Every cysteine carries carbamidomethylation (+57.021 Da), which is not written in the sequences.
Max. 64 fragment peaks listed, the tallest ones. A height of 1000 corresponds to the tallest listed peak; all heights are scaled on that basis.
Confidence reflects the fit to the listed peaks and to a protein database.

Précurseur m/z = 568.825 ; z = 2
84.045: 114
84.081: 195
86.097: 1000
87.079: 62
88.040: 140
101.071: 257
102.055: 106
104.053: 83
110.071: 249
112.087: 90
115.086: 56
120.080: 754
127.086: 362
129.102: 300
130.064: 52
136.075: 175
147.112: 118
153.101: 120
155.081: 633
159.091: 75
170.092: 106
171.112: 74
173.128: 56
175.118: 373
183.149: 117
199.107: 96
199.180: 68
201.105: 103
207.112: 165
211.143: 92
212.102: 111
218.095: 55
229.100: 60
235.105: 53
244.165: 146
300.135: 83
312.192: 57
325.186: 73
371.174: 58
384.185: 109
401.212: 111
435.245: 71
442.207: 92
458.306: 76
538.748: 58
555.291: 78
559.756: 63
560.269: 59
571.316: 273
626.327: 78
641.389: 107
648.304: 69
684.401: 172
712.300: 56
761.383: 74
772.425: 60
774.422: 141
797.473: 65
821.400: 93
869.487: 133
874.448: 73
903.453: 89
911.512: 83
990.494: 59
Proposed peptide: GPLPMAAALAPK
Certainty: 99%
Modifications: none
Formula: C52H89N13O13S
Matched intensity: 38%
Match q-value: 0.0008
From protein: Uncharacterized protein (NITMOv2_1173, A0A0K2G9R6)
Position in protein: 399-410
Measured neutral mass: 1135.635 Da
Stretches of unproven order: G1-P2, A6-A10
Assigned peaks:
84.045: 114 (?)
84.081: 195 (Imm-K-NH3)
86.097: 1000 (Imm-L/I)
87.079: 62 (?)
88.040: 140 (?)
101.071: 257 (?)
102.055: 106 (?)
104.053: 83 (Imm-M)
110.071: 249 (?)
112.087: 90 (?)
115.086: 56 (?)
120.080: 754 (?)
127.086: 362 (a_2)
129.102: 300 (y_1-H2O)
130.064: 52 (?)
136.075: 175 (?)
147.112: 118 (y_1)
153.101: 120 (?)
155.081: 633 (b_2)
159.091: 75 (?)
170.092: 106 (?)
171.112: 74 (?)
173.128: 56 (?)
175.118: 373 (?)
183.149: 117 (?)
199.107: 96 (?)
199.180: 68 (?)
201.105: 103 (?)
207.112: 165 (?)
211.143: 92 (?)
212.102: 111 (?)
218.095: 55 (?)
229.100: 60 (?)
235.105: 53 (?)
244.165: 146 (y_2)
300.135: 83 (int(PMA))
312.192: 57 (?)
325.186: 73 (?)
371.174: 58 (int(PMAA))
384.185: 109 (?)
401.212: 111 (?)
435.245: 71 (y_9(2+))
442.207: 92 (int(PMAAA))
458.306: 76 (?)
538.748: 58 (?)
555.291: 78 (int(PMAAAL))
559.756: 63 (?)
560.269: 59 (?)
571.316: 273 (?)
626.327: 78 (?)
641.389: 107 (y_7)
648.304: 69 (?)
684.401: 172 (?)
712.300: 56 (?)
761.383: 74 (?)
772.425: 60 (y_8)
774.422: 141 (?)
797.473: 65 (?)
821.400: 93 (?)
869.487: 133 (y_9)
874.448: 73 (?)
903.453: 89 (?)
911.512: 83 (?)
990.494: 59 (?)

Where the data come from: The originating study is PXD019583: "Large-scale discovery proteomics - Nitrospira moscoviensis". Source species: Nitrospira moscoviensis. Peptides were produced with trypsin as the protease. Which instrument? Q Exactive.